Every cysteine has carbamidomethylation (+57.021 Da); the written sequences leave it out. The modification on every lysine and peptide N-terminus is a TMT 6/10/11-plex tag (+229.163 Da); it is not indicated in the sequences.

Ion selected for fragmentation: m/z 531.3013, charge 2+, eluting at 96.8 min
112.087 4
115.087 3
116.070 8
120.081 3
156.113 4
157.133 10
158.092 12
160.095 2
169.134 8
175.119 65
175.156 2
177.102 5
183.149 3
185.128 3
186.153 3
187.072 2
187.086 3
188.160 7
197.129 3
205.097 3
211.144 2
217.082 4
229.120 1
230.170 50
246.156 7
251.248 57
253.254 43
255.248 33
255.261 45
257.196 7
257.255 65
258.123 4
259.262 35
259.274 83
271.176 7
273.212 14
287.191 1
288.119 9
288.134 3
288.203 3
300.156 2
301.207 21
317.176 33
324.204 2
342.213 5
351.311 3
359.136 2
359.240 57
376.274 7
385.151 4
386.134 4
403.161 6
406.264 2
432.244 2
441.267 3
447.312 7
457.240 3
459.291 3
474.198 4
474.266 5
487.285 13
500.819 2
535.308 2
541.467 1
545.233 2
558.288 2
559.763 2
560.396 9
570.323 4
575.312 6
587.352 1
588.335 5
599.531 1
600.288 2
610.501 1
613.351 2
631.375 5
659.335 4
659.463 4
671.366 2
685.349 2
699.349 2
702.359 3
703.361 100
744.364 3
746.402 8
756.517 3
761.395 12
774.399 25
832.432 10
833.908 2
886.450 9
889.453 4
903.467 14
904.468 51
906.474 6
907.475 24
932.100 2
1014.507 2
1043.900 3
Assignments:
ion	m/z
Imm-R-NH3	112.087
y1-NH3+	158.092
y1+	175.119
cleaved tag	230.170
y2-NH3+	271.176
a1+	273.212
int(TDA)	288.119
y2+	288.203
int(DAI)	300.156
b1+	301.207
y3-NH3+	342.213
y3+	359.240
int(WTD-H2O)	385.151
int(WTD)	403.161
y4-NH3+	457.240
a2+	459.291
int(WTDA)	474.198
y4+	474.266
b2+	487.285
y5-NH3+	558.288
b3-H2O+	570.323
y5+	575.312
b3+	588.335
b4-H2O+	685.349
b4+	703.361
y6-NH3+	744.364
a5+	746.402
y6+	761.395
b5+	774.399
Peptide matches:
1. AWTDAIR 99%
Calculated mass: 1060.5868 Da | Error: +1.1 ppm | Share of listed intensity explained: 39% | Observed mass: 1060.588 Da | Stretches of unproven order: none

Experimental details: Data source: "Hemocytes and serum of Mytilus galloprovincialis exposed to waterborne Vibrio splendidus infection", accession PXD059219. The sample was taken from Mytilus galloprovincialis. Sample conditions: run type: fraction series; material: hemocytes; tmt mix: 5 control and 5 Vibrio splendidus infected pools; fraction: high pH fraction 5. Digestion enzyme: trypsin. The instrument in this experiment was LTQ Orbitrap Elite.